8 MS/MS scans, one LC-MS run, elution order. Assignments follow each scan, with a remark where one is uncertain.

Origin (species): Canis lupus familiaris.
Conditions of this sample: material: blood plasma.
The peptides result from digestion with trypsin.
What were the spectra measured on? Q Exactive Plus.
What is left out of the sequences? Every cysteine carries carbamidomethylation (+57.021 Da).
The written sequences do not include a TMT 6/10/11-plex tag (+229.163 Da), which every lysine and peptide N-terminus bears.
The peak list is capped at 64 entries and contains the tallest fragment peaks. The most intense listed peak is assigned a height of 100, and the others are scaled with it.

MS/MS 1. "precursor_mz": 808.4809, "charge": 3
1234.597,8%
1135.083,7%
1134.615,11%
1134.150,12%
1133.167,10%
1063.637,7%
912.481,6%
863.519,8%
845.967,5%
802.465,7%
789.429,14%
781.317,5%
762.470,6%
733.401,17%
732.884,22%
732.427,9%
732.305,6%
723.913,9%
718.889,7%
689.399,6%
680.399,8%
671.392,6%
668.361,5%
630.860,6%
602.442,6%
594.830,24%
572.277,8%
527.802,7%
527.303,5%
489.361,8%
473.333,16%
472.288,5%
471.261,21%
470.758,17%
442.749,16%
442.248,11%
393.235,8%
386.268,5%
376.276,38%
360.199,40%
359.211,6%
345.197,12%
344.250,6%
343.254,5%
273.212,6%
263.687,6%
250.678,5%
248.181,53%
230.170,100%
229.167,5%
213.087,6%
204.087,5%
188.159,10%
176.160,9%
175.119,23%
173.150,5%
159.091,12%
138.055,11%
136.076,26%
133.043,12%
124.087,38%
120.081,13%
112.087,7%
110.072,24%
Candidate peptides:
#1 EELSKNTVSLTCLIK picked at isotope +1 (confidence 90%)
Calculated mass: 2421.4121 Da; Share of listed intensity explained: 28%; Bond coverage: 10 of 14; Order not shown by the fragments: E2-K5, N6-T7
Explained peaks:
1234.597,8% (n/a)
1135.083,7% (n/a)
1134.615,11% (n/a)
1134.150,12% (n/a)
1133.167,10% (n/a)
1063.637,7% (y7)
912.481,6% (n/a)
863.519,8% (y5)
845.967,5% (n/a)
802.465,7% (precursor-NH3^3+)
789.429,14% (n/a)
781.317,5% (n/a)
762.470,6% (y4)
733.401,17% (n/a)
732.884,22% (n/a)
732.427,9% (n/a)
732.305,6% (n/a)
723.913,9% (b9^2+)
718.889,7% (n/a)
689.399,6% (y10^2+)
680.399,8% (b8^2+)
671.392,6% (b8-H2O^2+)
668.361,5% (n/a)
630.860,6% (b7^2+)
602.442,6% (y3)
594.830,24% (n/a)
572.277,8% (n/a)
527.802,7% (n/a)
527.303,5% (n/a)
489.361,8% (y2)
473.333,16% (n/a)
472.288,5% (n/a)
471.261,21% (n/a)
470.758,17% (n/a)
442.749,16% (n/a)
442.248,11% (n/a)
393.235,8% (n/a)
386.268,5% (n/a)
376.276,38% (y1)
360.199,40% (n/a)
359.211,6% (b1)
345.197,12% (n/a)
344.250,6% (n/a)
343.254,5% (n/a)
273.212,6% (n/a)
263.687,6% (n/a)
250.678,5% (n/a)
248.181,53% (n/a)
230.170,100% (tag ion)
229.167,5% (n/a)
213.087,6% (n/a)
204.087,5% (n/a)
188.159,10% (n/a)
176.160,9% (n/a)
175.119,23% (n/a)
173.150,5% (n/a)
159.091,12% (n/a)
138.055,11% (n/a)
136.076,26% (n/a)
133.043,12% (imm(C(cam)))
124.087,38% (n/a)
120.081,13% (n/a)
112.087,7% (n/a)
110.072,24% (n/a)

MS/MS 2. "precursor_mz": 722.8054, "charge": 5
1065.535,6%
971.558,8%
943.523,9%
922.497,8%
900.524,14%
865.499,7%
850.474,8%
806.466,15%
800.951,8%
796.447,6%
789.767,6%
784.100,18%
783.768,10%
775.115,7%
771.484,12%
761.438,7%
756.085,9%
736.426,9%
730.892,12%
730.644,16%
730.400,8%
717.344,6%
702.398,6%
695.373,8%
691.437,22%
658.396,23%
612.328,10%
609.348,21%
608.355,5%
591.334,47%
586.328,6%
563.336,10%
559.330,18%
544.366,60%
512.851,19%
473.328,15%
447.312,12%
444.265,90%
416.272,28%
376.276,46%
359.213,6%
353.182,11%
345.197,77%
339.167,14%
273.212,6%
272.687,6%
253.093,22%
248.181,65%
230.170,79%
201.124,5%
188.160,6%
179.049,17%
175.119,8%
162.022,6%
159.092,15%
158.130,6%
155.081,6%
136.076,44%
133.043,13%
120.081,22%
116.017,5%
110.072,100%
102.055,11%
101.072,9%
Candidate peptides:
#1 ETVVLEAHDLKENTEVTVTVHDFPAK picked at isotope +1 (confidence 95%)
Calculated mass: 3607.9706 Da; Share of listed intensity explained: 41%; Bond coverage: 16 of 25; Organism: Canis lupus; Order not shown by the fragments: T2-V3, H8-D9, L10-E12, N13-V16, V18-V20
Explained peaks:
1065.535,6% (n/a)
971.558,8% (b7)
943.523,9% (y6)
922.497,8% (n/a)
900.524,14% (b6)
865.499,7% (n/a)
850.474,8% (n/a)
806.466,15% (y5)
800.951,8% (n/a)
796.447,6% (n/a)
789.767,6% (b17^3+)
784.100,18% (n/a)
783.768,10% (n/a)
775.115,7% (n/a)
771.484,12% (b5)
761.438,7% (n/a)
756.085,9% (b16^3+)
736.426,9% (n/a)
730.892,12% (n/a)
730.644,16% (n/a)
730.400,8% (n/a)
717.344,6% (n/a)
702.398,6% (int KENT)
695.373,8% (n/a)
691.437,22% (y4)
658.396,23% (b4)
612.328,10% (b9^2+)
609.348,21% (n/a)
608.355,5% (b12^3+)
591.334,47% (n/a)
586.328,6% (n/a)
563.336,10% (n/a)
559.330,18% (b3)
544.366,60% (y3)
512.851,19% (n/a)
473.328,15% (n/a)
447.312,12% (y2)
444.265,90% (n/a)
416.272,28% (n/a)
376.276,46% (y1)
359.213,6% (b1)
353.182,11% (n/a)
345.197,77% (n/a)
339.167,14% (n/a)
273.212,6% (n/a)
272.687,6% (y3^2+)
253.093,22% (n/a)
248.181,65% (n/a)
230.170,79% (tag ion)
201.124,5% (n/a)
188.160,6% (n/a)
179.049,17% (n/a)
175.119,8% (n/a)
162.022,6% (n/a)
159.092,15% (n/a)
158.130,6% (n/a)
155.081,6% (n/a)
136.076,44% (n/a)
133.043,13% (n/a)
120.081,22% (imm(F))
116.017,5% (n/a)
110.072,100% (imm(H))
102.055,11% (imm(E))
101.072,9% (n/a)

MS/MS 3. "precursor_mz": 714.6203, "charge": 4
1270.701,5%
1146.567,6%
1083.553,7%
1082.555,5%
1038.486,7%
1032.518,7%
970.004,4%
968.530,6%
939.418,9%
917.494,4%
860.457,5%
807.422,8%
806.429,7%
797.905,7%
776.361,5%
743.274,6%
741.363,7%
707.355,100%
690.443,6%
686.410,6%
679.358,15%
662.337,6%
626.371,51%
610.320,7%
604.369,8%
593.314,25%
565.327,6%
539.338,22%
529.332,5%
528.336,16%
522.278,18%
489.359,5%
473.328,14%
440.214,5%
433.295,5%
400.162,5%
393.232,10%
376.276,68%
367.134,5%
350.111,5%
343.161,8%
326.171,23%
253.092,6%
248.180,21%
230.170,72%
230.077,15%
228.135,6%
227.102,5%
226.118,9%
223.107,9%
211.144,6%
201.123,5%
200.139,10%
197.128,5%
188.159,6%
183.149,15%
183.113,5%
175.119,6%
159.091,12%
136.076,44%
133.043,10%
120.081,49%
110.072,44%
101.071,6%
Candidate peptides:
#1 YEANPLDNIIFDHNDNISYK picked at isotope +2 (confidence 99%)
Calculated mass: 2852.4387 Da; Share of listed intensity explained: 76%; Bond coverage: 15 of 19; Organism: Canis lupus; Order not shown by the fragments: P5-L6, F11-D12, D15-I17
Explained peaks:
1270.701,5% (n/a)
1146.567,6% (b8)
1083.553,7% (y7 M+1)
1082.555,5% (y7)
1038.486,7% (n/a)
1032.518,7% (b7)
970.004,4% (n/a)
968.530,6% (y6)
939.418,9% (n/a)
917.494,4% (b6)
860.457,5% (n/a)
807.422,8% (n/a)
806.429,7% (n/a)
797.905,7% (y11^2+)
776.361,5% (n/a)
743.274,6% (n/a)
741.363,7% (y10^2+)
707.355,100% (b4)
690.443,6% (n/a)
686.410,6% (n/a)
679.358,15% (a4)
662.337,6% (n/a)
626.371,51% (y3)
610.320,7% (y8^2+)
604.369,8% (n/a)
593.314,25% (b3)
565.327,6% (a3)
539.338,22% (y2)
529.332,5% (n/a)
528.336,16% (n/a)
522.278,18% (b2)
489.359,5% (n/a)
473.328,14% (n/a)
440.214,5% (int NPLD)
433.295,5% (n/a)
400.162,5% (int FDH)
393.232,10% (b1)
376.276,68% (y1)
367.134,5% (int DHN)
350.111,5% (n/a)
343.161,8% (int LDN)
326.171,23% (int PLD)
253.092,6% (int DH)
248.180,21% (n/a)
230.170,72% (tag ion)
230.077,15% (int DN)
228.135,6% (int NI)
227.102,5% (n/a)
226.118,9% (n/a)
223.107,9% (n/a)
211.144,6% (int PL)
201.123,5% (int IS)
200.139,10% (int NI-CO)
197.128,5% (n/a)
188.159,6% (n/a)
183.149,15% (int PL-CO)
183.113,5% (int IS-H2O)
175.119,6% (n/a)
159.091,12% (n/a)
136.076,44% (imm(Y))
133.043,10% (n/a)
120.081,49% (imm(F))
110.072,44% (imm(H))
101.071,6% (n/a)

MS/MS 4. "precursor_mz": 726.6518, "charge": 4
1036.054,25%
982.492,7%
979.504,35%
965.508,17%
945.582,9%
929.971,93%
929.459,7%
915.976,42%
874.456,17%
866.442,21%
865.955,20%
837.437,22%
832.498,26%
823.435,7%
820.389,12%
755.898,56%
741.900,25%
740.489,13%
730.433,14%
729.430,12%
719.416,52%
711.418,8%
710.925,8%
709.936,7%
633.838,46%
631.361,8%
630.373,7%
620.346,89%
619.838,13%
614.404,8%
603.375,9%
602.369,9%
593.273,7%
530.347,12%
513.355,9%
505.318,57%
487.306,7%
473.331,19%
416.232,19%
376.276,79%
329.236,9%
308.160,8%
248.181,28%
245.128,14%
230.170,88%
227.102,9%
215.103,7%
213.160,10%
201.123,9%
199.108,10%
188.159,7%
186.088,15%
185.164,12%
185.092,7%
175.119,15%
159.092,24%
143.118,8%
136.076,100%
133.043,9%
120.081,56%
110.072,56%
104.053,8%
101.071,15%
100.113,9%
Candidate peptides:
#1 ADTYYRPGLPFYGQVLLVDEK picked at isotope +1 (confidence 99%)
Calculated mass: 2901.5682 Da; Share of listed intensity explained: 64%; Bond coverage: 11 of 20; Order not shown by the fragments: A1-D2, T3-L9, P10-F11, G13-Q14
Explained peaks:
1036.054,25% (b16^2+)
982.492,7% (b6-NH3)
979.504,35% (b15^2+)
965.508,17% (n/a)
945.582,9% (y6)
929.971,93% (b14^2+)
929.459,7% (n/a)
915.976,42% (n/a)
874.456,17% (n/a)
866.442,21% (n/a)
865.955,20% (n/a)
837.437,22% (b12^2+)
832.498,26% (y5)
823.435,7% (n/a)
820.389,12% (n/a)
755.898,56% (b11^2+)
741.900,25% (n/a)
740.489,13% (n/a)
730.433,14% (n/a)
729.430,12% (n/a)
719.416,52% (y4)
711.418,8% (n/a)
710.925,8% (n/a)
709.936,7% (n/a)
633.838,46% (b9^2+)
631.361,8% (n/a)
630.373,7% (n/a)
620.346,89% (y3)
619.838,13% (n/a)
614.404,8% (n/a)
603.375,9% (n/a)
602.369,9% (n/a)
593.273,7% (int PFYGQ)
530.347,12% (n/a)
513.355,9% (n/a)
505.318,57% (y2)
487.306,7% (y2-H2O)
473.331,19% (n/a)
416.232,19% (b2)
376.276,79% (y1)
329.236,9% (n/a)
308.160,8% (n/a)
248.181,28% (n/a)
245.128,14% (int PF)
230.170,88% (tag ion)
227.102,9% (n/a)
215.103,7% (int VD)
213.160,10% (int VL)
201.123,9% (n/a)
199.108,10% (n/a)
188.159,7% (n/a)
186.088,15% (int GQ)
185.164,12% (int VL-CO)
185.092,7% (n/a)
175.119,15% (n/a)
159.092,24% (n/a)
143.118,8% (n/a)
136.076,100% (imm(Y))
133.043,9% (n/a)
120.081,56% (imm(F))
110.072,56% (n/a)
104.053,8% (n/a)
101.071,15% (imm(Q))
100.113,9% (n/a)

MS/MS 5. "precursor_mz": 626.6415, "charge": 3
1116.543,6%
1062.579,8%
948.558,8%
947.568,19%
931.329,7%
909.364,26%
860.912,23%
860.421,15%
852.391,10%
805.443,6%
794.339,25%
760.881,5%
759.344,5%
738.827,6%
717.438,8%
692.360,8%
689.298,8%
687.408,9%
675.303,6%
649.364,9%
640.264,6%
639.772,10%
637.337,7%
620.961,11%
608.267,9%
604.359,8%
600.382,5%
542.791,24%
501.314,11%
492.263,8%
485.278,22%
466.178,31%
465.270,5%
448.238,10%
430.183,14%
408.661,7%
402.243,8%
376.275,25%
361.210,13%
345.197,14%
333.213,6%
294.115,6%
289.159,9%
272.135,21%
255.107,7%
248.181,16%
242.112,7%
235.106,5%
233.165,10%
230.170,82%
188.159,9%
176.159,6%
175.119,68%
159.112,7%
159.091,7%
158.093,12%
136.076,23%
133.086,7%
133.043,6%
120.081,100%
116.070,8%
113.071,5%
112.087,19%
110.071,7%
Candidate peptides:
#1 MSCADDFLSVVLNR with a sodium ion in place of a proton (+21.982 Da); the site is not settled (confidence 90%)
Organism: Canis lupus
Explained peaks:
1116.543,6% (n/a)
1062.579,8% (n/a)
948.558,8% (n/a)
947.568,19% (y8)
931.329,7% (b6)
909.364,26% (n/a)
860.912,23% (n/a)
860.421,15% (n/a)
852.391,10% (n/a)
805.443,6% (n/a)
794.339,25% (b5)
760.881,5% (n/a)
759.344,5% (y13^2+)
738.827,6% (n/a)
717.438,8% (n/a)
692.360,8% (n/a)
689.298,8% (n/a)
687.408,9% (y6)
675.303,6% (n/a)
649.364,9% (n/a)
640.264,6% (n/a)
639.772,10% (n/a)
637.337,7% (n/a)
620.961,11% (precursor-NH3^3+)
608.267,9% (b3)
604.359,8% (n/a)
600.382,5% (y5)
542.791,24% (y9^2+)
501.314,11% (y4)
492.263,8% (n/a)
485.278,22% (n/a)
466.178,31% (n/a)
465.270,5% (n/a)
448.238,10% (b2)
430.183,14% (n/a)
408.661,7% (n/a)
402.243,8% (y3)
376.275,25% (n/a)
361.210,13% (b1)
345.197,14% (n/a)
333.213,6% (a1)
294.115,6% (n/a)
289.159,9% (y2)
272.135,21% (y2-NH3)
255.107,7% (n/a)
248.181,16% (n/a)
242.112,7% (n/a)
235.106,5% (n/a)
233.165,10% (n/a)
230.170,82% (tag ion)
188.159,9% (n/a)
176.159,6% (n/a)
175.119,68% (y1)
159.112,7% (n/a)
159.091,7% (n/a)
158.093,12% (y1-NH3)
136.076,23% (n/a)
133.086,7% (n/a)
133.043,6% (imm(C(cam)))
120.081,100% (imm(F))
116.070,8% (n/a)
113.071,5% (n/a)
112.087,19% (imm(R-NH3))
110.071,7% (n/a)

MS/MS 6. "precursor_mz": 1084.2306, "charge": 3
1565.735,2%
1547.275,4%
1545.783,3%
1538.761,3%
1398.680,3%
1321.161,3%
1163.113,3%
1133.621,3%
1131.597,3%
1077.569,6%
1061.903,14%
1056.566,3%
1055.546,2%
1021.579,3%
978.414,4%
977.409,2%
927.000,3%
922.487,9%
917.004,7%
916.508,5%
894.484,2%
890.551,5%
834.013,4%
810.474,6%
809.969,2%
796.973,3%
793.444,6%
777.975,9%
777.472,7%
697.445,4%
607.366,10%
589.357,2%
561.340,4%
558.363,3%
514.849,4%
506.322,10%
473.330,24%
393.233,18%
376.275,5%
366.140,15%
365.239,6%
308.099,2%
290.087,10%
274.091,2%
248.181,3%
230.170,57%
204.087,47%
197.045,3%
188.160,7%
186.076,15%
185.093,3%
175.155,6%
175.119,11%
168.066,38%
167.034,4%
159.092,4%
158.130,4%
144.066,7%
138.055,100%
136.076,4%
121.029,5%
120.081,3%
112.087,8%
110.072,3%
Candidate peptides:
#1 YLTWEPLKEPDQTNMFAVTSMLR plus a sodium ion in place of a proton (+21.982 Da), site not determined (confidence 40%)
#2 another sequence or form (confidence 60%)
Explained peaks:
1565.735,2% (n/a)
1547.275,4% (n/a)
1545.783,3% (n/a)
1538.761,3% (b22^2+)
1398.680,3% (y12)
1321.161,3% (n/a)
1163.113,3% (n/a)
1133.621,3% (n/a)
1131.597,3% (n/a)
1077.569,6% (n/a)
1061.903,14% (n/a)
1056.566,3% (n/a)
1055.546,2% (y9)
1021.579,3% (n/a)
978.414,4% (n/a)
977.409,2% (n/a)
927.000,3% (b11^2+)
922.487,9% (b5)
917.004,7% (n/a)
916.508,5% (n/a)
894.484,2% (n/a)
890.551,5% (n/a)
834.013,4% (n/a)
810.474,6% (n/a)
809.969,2% (b9^2+)
796.973,3% (n/a)
793.444,6% (b4)
777.975,9% (n/a)
777.472,7% (n/a)
697.445,4% (n/a)
607.366,10% (b3)
589.357,2% (b3-H2O)
561.340,4% (n/a)
558.363,3% (n/a)
514.849,4% (n/a)
506.322,10% (b2)
473.330,24% (n/a)
393.233,18% (b1)
376.275,5% (n/a)
366.140,15% (n/a)
365.239,6% (a1)
308.099,2% (n/a)
290.087,10% (n/a)
274.091,2% (n/a)
248.181,3% (n/a)
230.170,57% (tag ion)
204.087,47% (n/a)
197.045,3% (n/a)
188.160,7% (n/a)
186.076,15% (n/a)
185.093,3% (n/a)
175.155,6% (n/a)
175.119,11% (y1)
168.066,38% (n/a)
167.034,4% (n/a)
159.092,4% (imm(W))
158.130,4% (n/a)
144.066,7% (n/a)
138.055,100% (n/a)
136.076,4% (imm(Y))
121.029,5% (n/a)
120.081,3% (imm(F))
112.087,8% (imm(R-NH3))
110.072,3% (n/a)

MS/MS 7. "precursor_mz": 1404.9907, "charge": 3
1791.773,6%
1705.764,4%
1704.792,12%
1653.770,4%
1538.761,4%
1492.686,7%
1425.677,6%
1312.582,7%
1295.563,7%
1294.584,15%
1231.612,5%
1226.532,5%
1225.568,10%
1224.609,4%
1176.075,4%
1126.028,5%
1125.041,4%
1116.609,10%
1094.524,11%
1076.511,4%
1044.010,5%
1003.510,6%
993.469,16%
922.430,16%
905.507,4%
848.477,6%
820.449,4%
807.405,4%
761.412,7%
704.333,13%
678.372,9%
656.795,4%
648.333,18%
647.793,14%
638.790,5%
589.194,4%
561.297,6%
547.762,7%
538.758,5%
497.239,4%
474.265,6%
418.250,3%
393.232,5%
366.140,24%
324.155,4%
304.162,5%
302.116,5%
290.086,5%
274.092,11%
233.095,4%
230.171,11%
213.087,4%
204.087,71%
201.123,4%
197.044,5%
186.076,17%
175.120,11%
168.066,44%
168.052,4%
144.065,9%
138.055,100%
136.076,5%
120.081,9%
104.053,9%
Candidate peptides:
#1 YLGDEDATMSILDISMMTGFSPDTCDLNQLSSGIER picked at isotope +1 (confidence 99%)
Calculated mass: 4210.9258 Da; Share of listed intensity explained: 37%; Bond coverage: 22 of 35; Organism: Canis lupus; Order not shown by the fragments: L2-D4, I14-S21, P22-D23, T24-C25, N28-Q29, G33-I34
Explained peaks:
1791.773,6% (n/a)
1705.764,4% (n/a)
1704.792,12% (y15)
1653.770,4% (b13)
1538.761,4% (b12)
1492.686,7% (y13)
1425.677,6% (b11)
1312.582,7% (b10)
1295.563,7% (n/a)
1294.584,15% (b10-H2O)
1231.612,5% (y11)
1226.532,5% (n/a)
1225.568,10% (b9)
1224.609,4% (n/a)
1176.075,4% (n/a)
1126.028,5% (n/a)
1125.041,4% (n/a)
1116.609,10% (y10)
1094.524,11% (b8)
1076.511,4% (b8-H2O)
1044.010,5% (n/a)
1003.510,6% (y9)
993.469,16% (b7)
922.430,16% (b6)
905.507,4% (n/a)
848.477,6% (n/a)
820.449,4% (n/a)
807.405,4% (b5)
761.412,7% (y7)
704.333,13% (n/a)
678.372,9% (b4)
656.795,4% (n/a)
648.333,18% (y6)
647.793,14% (n/a)
638.790,5% (n/a)
589.194,4% (int PDTCD)
561.297,6% (y5)
547.762,7% (n/a)
538.758,5% (n/a)
497.239,4% (n/a)
474.265,6% (y4)
418.250,3% (n/a)
393.232,5% (b1)
366.140,24% (n/a)
324.155,4% (n/a)
304.162,5% (y2)
302.116,5% (n/a)
290.086,5% (n/a)
274.092,11% (n/a)
233.095,4% (n/a)
230.171,11% (tag ion)
213.087,4% (n/a)
204.087,71% (n/a)
201.123,4% (n/a)
197.044,5% (n/a)
186.076,17% (n/a)
175.120,11% (y1)
168.066,44% (n/a)
168.052,4% (n/a)
144.065,9% (n/a)
138.055,100% (n/a)
136.076,5% (imm(Y))
120.081,9% (imm(F))
104.053,9% (imm(M))

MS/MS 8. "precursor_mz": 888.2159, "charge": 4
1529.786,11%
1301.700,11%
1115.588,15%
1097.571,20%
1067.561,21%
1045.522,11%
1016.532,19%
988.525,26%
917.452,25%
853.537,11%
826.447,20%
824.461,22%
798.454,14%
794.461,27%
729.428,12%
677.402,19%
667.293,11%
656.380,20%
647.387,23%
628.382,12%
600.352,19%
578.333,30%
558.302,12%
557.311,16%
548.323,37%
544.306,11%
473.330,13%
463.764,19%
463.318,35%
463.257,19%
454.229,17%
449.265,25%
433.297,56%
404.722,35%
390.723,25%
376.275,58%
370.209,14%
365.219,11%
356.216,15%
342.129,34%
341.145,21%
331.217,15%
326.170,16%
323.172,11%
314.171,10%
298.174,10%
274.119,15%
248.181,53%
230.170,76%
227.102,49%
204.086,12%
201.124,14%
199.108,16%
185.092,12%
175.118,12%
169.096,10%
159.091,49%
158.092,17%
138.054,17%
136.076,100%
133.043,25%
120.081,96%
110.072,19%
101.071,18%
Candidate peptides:
#1 TPEVTCVVLDLGREDPEVQ[Deamidated]ISWFVDGK picked at isotope +2 (confidence 55%)
#2 TPEVTCVVLDLGREDPEVQISWFVDGK picked at isotope +3 (confidence 35%)
Either deamidation, or the instrument picked a heavier isotope.
Explained peaks for the leading candidate:
1529.786,11% (n/a)
1301.700,11% (n/a)
1115.588,15% (b8)
1097.571,20% (b8-H2O)
1067.561,21% (y7)
1045.522,11% (n/a)
1016.532,19% (b7)
988.525,26% (a7)
917.452,25% (b6)
853.537,11% (n/a)
826.447,20% (b13-H2O^2+)
824.461,22% (n/a)
798.454,14% (n/a)
794.461,27% (y5)
729.428,12% (n/a)
677.402,19% (n/a)
667.293,11% (n/a)
656.380,20% (b4)
647.387,23% (y4)
628.382,12% (a4)
600.352,19% (n/a)
578.333,30% (n/a)
558.302,12% (n/a)
557.311,16% (b3)
548.323,37% (y3)
544.306,11% (n/a)
473.330,13% (n/a)
463.764,19% (n/a)
463.318,35% (n/a)
463.257,19% (n/a)
454.229,17% (n/a)
449.265,25% (n/a)
433.297,56% (y2)
404.722,35% (n/a)
390.723,25% (n/a)
376.275,58% (y1)
370.209,14% (n/a)
365.219,11% (n/a)
356.216,15% (n/a)
342.129,34% (int EDP)
341.145,21% (n/a)
331.217,15% (b1)
326.170,16% (int PEV)
323.172,11% (n/a)
314.171,10% (n/a)
298.174,10% (n/a)
274.119,15% (n/a)
248.181,53% (n/a)
230.170,76% (tag ion)
227.102,49% (n/a)
204.086,12% (n/a)
201.124,14% (n/a)
199.108,16% (n/a)
185.092,12% (n/a)
175.118,12% (n/a)
169.096,10% (n/a)
159.091,49% (imm(W))
158.092,17% (n/a)
138.054,17% (n/a)
136.076,100% (n/a)
133.043,25% (imm(C(cam)))
120.081,96% (imm(F))
110.072,19% (n/a)
101.071,18% (n/a)